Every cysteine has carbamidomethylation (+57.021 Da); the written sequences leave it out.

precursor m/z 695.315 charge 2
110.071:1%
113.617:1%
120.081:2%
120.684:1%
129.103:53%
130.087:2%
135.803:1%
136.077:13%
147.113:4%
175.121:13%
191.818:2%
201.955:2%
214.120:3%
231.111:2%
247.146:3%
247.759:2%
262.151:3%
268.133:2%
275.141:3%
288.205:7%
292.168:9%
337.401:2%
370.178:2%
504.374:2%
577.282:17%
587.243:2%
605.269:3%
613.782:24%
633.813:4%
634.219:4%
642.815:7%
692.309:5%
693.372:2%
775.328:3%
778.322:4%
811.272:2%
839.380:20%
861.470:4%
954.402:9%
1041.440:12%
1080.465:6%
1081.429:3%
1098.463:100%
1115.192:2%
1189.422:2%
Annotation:
175.12  y(1)
288.21  y(2)
577.28  y(4)
692.31  y(5)
839.38  y(6)
954.40  y(7)
1041.44  y(8)
1098.46  y(9)
613.78  y(10)²⁺
292.17  b(2)
1081.43  y(9)-NH3
605.27  y(10)-NH3²⁺
275.14  b(2)-NH3
120.08  imm. F
136.08  imm. Y
Candidates, best first:
1. YKGSDFDCELR [secure, 99%]
Modified residues: only the fixed ones | Intensity explained: 64% | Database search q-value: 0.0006 | Protein's organism: Homo sapiens | Peptide ends: one end was not made by the enzyme | Residues the ladder does not order: C8-E9

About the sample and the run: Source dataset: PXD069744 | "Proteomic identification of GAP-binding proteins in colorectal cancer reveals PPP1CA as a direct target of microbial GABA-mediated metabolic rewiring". The sample material stems from Homo sapiens. Recorded for this sample: strain: RKO; material: cell lysate; health: colorectal cancer; treatment: vehicle (DMSO). Proteolysis was carried out with trypsin. Instrument used: Orbitrap Fusion Lumos. Fragmentation used: HCD.